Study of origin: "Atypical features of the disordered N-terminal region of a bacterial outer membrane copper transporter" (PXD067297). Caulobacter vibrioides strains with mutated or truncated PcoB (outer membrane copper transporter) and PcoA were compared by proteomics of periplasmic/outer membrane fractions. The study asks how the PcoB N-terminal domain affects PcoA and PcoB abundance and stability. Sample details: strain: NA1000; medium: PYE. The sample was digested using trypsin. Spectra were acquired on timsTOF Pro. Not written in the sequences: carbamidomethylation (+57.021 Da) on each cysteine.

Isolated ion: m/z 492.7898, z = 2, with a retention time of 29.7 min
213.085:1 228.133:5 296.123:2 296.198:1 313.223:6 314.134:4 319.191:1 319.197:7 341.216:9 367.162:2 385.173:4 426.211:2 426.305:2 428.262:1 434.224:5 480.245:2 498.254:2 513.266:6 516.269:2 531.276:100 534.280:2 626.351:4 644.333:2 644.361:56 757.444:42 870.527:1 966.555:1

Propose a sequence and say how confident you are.
GGIIIPDTAK, 0.99

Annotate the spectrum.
{"int. PD": 213.085, "b3": 228.133, "int. PDT-H2O": 296.123, "a4": 313.223, "int. PDT": 314.134, "y3": 319.197, "b4": 341.216, "int. PDTA": 385.173, "y4": 434.224, "y5-H2O": 513.266, "y5": 531.276, "y6-H2O": 626.351, "y6": 644.361, "y7": 757.444, "y8": 870.527}

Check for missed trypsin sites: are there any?
None were missed.

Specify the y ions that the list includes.
y3, y4, y5, y6, y7 and y8.